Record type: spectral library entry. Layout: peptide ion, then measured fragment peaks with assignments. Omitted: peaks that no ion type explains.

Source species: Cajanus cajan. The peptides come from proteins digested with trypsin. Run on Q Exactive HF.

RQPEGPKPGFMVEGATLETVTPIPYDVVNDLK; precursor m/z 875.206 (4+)
    (201.124,9) [internal TV]
    (260.197,9) [y2]
    (285.167,21) [b2]
    (376.150,19) [internal PYD]
    (475.219,13) [internal PYDV]
    (489.267,11) [y4]
    (511.263,18) [b4]
    (531.777,22) [y9 2+]
    (568.285,10) [b5]
    (574.288,9) [internal PYDVV]
    (588.336,11) [y5]
    (613.311,8) [b11 2+]
    (662.845,11) [b12 2+]
    (687.410,11) [y6]
    (727.367,18) [b13 2+]
    (755.879,12) [b14 2+]
    (791.395,23) [b15 2+]
    (793.431,22) [b7]
    (802.432,14) [y7]
    (832.915,37) [b16-H2O 2+]
    (841.919,40) [b16 2+]
    (889.458,8) [b17-H2O 2+]
    (898.462,22) [b17 2+]
    (962.983,31) [b18 2+]
    (965.495,9) [y8]
    (1004.501,45) [b19-H2O 2+]
    (1013.505,20) [b19 2+]
    (1062.546,100) [y9]
    (1104.555,10) [b21-H2O 2+]
    (1175.630,8) [y10]
    (1272.684,62) [y11]
    (1373.730,20) [y12]
Conf.: 0.99

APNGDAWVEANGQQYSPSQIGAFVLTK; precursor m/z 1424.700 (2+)
    (212.103,14) [internal PN]
    (248.160,44) [y2]
    (269.125,13) [internal PNG]
    (361.245,42) [y3]
    (384.150,65) [internal PNGD]
    (437.175,16) [b5-H2O]
    (438.163,12) [b5-NH3]
    (455.188,58) [b5]
    (607.381,42) [y5]
    (641.269,20) [internal PNGDAW]
    (684.310,47) [a7]
    (712.300,16) [b7]
    (735.439,78) [y7]
    (811.370,41) [b8]
    (848.522,15) [y8]
    (940.416,22) [b9]
    (1160.657,100) [y11]
    (1247.695,67) [y12]
    (1410.771,14) [y13]
    (1688.751,14) [b16]
    (1723.881,16) [y16]
    (1724.892,22) [y16 M+1]
    (1908.951,17) [y18]
    (2038.011,39) [y19]
Conf.: 0.98

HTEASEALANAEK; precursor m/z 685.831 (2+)
    (130.087,15) [y1-NH3]
    (147.113,38) [y1]
    (186.088,16) [internal AN]
    (211.119,10) [a2]
    (239.114,100) [b2]
    (257.125,13) [internal ANA]
    (258.146,39) [y2-H2O]
    (276.156,33) [y2]
    (347.193,35) [y3]
    (368.156,14) [b3]
    (444.213,14) [y4-NH3]
    (461.237,44) [y4]
    (532.273,56) [y5]
    (637.258,14) [b6-H2O]
    (676.827,43) [precursor-H2O 2+]
    (708.298,45) [b7-H2O]
    (726.307,57) [b7]
    (821.380,37) [b8-H2O]
    (839.393,34) [b8]
    (845.439,12) [y8]
    (892.422,11) [b9-H2O]
    (910.431,16) [b9]
    (932.473,20) [y9]
    (1003.504,32) [y10]
    (1132.548,37) [y11]
    (1233.598,35) [y12]
Conf.: 0.99